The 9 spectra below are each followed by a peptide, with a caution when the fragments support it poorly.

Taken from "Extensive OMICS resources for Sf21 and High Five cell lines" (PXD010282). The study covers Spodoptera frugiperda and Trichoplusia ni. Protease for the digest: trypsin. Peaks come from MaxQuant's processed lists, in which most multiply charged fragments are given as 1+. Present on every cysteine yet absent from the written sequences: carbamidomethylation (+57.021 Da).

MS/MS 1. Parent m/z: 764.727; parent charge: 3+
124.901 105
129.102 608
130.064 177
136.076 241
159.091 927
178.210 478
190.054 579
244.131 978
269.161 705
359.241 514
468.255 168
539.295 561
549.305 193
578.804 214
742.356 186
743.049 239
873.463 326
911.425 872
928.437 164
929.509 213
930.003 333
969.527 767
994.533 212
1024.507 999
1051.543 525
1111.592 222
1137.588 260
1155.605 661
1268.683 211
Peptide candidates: {"VKPHSGSLYWILDEQAAQHL": "90%"}
Modified residues: none
Calculated monoisotopic mass: 2291.1699 Da
Intensity explained: 50%
From protein: 6-phosphogluconolactonase (LOC113503107, A0A7E5WIW6)
Annotation: 269.16 = y2; 468.26 = y4; 539.30 = y5; 911.43 = y8; 1024.51 = y9; 1137.59 = y10; 969.53 = b9; 1155.61 = b10; 1268.68 = b11; 136.08 = imm. Y; 159.09 = imm. W

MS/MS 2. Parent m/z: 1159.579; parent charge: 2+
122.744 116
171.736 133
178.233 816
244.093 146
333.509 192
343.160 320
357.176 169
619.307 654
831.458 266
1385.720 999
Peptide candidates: {"VNELNSEFPTQEVLVNTEQK": "60%", "something else": "40%"}
Annotation: 619.31 = y5; 831.46 = y7; 1385.72 = y12; 343.16 = b3; 244.09 = NE internal; 357.18 = NEL internal

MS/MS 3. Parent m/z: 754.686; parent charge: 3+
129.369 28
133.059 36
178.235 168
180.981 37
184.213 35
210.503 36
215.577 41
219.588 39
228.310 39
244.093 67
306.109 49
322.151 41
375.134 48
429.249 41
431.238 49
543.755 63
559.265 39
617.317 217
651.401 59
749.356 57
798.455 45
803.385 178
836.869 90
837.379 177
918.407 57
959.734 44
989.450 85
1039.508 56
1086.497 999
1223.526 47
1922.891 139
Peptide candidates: {"NPQHLSQFSHPADADWGAGAR": "90%"}
Modified residues: none
Calculated monoisotopic mass: 2261.0362 Da
Intensity explained: 64%
Annotation: 431.24 = y5; 617.32 = y6; 803.39 = y8; 918.41 = y9; 989.45 = y10; 1086.50 = y11; 543.76 = y11(2+); 836.87 = y16(2+); 1922.89 = y18; 1039.51 = b9; 322.15 = b3-H2O

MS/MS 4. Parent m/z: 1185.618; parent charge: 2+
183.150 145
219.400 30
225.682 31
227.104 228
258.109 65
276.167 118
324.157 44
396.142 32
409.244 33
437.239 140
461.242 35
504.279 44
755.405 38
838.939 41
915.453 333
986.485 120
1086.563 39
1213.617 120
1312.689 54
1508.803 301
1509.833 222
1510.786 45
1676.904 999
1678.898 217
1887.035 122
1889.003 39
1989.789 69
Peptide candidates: {"EQPEPIPAPVVQVAPQADIDTR": "90%"}
Modified residues: none
Calculated monoisotopic mass: 2369.2227 Da
Intensity explained: 73%
From protein: RING-type E3 ubiquitin transferase (LOC113492038, A0A7E5VA05)
Annotation: 276.17 = y2; 504.28 = y4; 915.45 = y8; 986.49 = y9; 1213.62 = y11; 1312.69 = y12; 1508.80 = y14; 1676.90 = y16; 1887.04 = y18; 258.11 = b2; 227.10 = PE internal; 324.16 = PEP internal; 437.24 = PEPI internal

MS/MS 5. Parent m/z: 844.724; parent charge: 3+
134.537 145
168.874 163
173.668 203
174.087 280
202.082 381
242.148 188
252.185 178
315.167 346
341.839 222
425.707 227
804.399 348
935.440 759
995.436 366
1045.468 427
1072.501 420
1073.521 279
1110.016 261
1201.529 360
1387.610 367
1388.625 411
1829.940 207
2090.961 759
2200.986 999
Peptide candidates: {"NSLQTTEDQKWEHMLSEWNR": "90%"}
Modified residues: none
Calculated monoisotopic mass: 2531.1499 Da
Intensity explained: 64%
Annotation: 804.40 = y6; 935.44 = y7; 1072.50 = y8; 1201.53 = y9; 1387.61 = y10; 1045.47 = y16(2+); 202.08 = b2; 315.17 = b3; 2200.99 = y17-NH3; 174.09 = a2; 242.15 = LQ internal; 1388.63 = y10 iso1

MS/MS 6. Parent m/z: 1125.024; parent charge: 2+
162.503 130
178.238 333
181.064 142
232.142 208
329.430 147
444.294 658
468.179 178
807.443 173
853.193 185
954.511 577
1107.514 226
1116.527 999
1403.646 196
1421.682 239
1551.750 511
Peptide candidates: {"QGPSDNVMNNTHFTFDLVGR": "90%"}
Modified residues: none
Calculated monoisotopic mass: 2248.0331 Da
Intensity explained: 67%
From protein: Saccharopine dehydrogenase-like oxidoreductase (LOC113496382, A0A7E5VSQ4)
Annotation: 232.14 = y2; 444.29 = y4; 807.44 = y7; 954.51 = y8; 1551.75 = y13; 468.18 = b5-NH3; 1116.53 = precursor-NH3(2+)

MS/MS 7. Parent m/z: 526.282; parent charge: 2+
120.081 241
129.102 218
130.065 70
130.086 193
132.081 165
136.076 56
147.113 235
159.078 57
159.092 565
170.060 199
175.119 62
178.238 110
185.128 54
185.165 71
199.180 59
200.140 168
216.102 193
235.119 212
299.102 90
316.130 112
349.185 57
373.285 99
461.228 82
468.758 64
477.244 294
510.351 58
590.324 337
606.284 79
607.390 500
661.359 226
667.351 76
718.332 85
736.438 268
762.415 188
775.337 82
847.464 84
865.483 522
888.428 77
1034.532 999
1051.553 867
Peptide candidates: {"WEEPHLLK": "98%"}
Modified residues: none
Calculated monoisotopic mass: 1050.5498 Da
Intensity explained: 48%
From protein: Maternal protein tudor-like isoform X1 (LOC113498000, A0A7E5VZE7)
Annotation: 147.11 = y1; 373.29 = y3; 607.39 = y5; 736.44 = y6; 865.48 = y7; 316.13 = b2; 129.10 = y1-H2O; 130.09 = y1-NH3; 847.46 = y7-H2O; 1051.55 = precursor; 477.24 = EPHL internal; 159.09 = imm. W

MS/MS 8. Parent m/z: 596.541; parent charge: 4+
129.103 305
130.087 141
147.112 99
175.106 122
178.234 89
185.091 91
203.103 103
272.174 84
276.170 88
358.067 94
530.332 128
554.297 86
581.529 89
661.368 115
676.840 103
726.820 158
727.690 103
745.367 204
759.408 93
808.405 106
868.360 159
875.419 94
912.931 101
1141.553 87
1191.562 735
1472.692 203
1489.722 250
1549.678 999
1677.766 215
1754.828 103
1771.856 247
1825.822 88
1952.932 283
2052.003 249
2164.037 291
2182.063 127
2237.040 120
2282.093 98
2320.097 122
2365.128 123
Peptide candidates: {"TTEVKFKPGEEFDEERADGAK": "99%"}
Modified residues: none
Calculated monoisotopic mass: 2382.1339 Da
Intensity explained: 53%
From protein: Fatty acid-binding protein, muscle (LOC113493519, A0A7E5VGA5)
Annotation: 147.11 = y1; 875.42 = y8; 726.82 = y13(2+); 1549.68 = y14; 1677.77 = y15; 912.93 = y16(2+); 1952.93 = y17; 2052.00 = y18; 727.69 = y19(3+); 2282.09 = y20; 1141.55 = y20(2+); 203.10 = b2; 2237.04 = b20; 129.10 = y1-H2O; 130.09 = y1-NH3; 2164.04 = y19-NH3; 185.09 = b2-H2O; 175.11 = a2; 276.17 = KF internal

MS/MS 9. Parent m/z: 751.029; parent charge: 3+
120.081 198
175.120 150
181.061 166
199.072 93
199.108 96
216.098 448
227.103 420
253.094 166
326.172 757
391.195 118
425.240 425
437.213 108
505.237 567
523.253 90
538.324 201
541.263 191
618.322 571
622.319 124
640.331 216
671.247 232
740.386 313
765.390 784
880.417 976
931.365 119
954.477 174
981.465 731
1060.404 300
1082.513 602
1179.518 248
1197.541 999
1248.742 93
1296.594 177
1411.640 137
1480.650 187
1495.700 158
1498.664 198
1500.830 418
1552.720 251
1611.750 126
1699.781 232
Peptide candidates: {"SQPEVVLSDVDTTDFLNSER": "99%"}
Modified residues: none
Calculated monoisotopic mass: 2250.0652 Da
Intensity explained: 75%
From protein: Protein hu-li tai shao isoform X1 (LOC113496708, A0A7E5VTZ6)
Annotation: 175.12 = y1; 391.20 = y3; 505.24 = y4; 618.32 = y5; 765.39 = y6; 880.42 = y7; 981.47 = y8; 1082.51 = y9; 1197.54 = y10; 1411.64 = y12; 1498.66 = y13; 1611.75 = y14; 216.10 = b2; 541.26 = b5; 640.33 = b6; 1480.65 = y13-H2O; 199.07 = b2-NH3; 523.25 = b5-H2O; 622.32 = b6-H2O; 199.11 = PE-CO internal; 227.10 = PE internal; 326.17 = PEV internal; 425.24 = PEVV internal; 538.32 = PEVVL internal; 120.08 = imm. F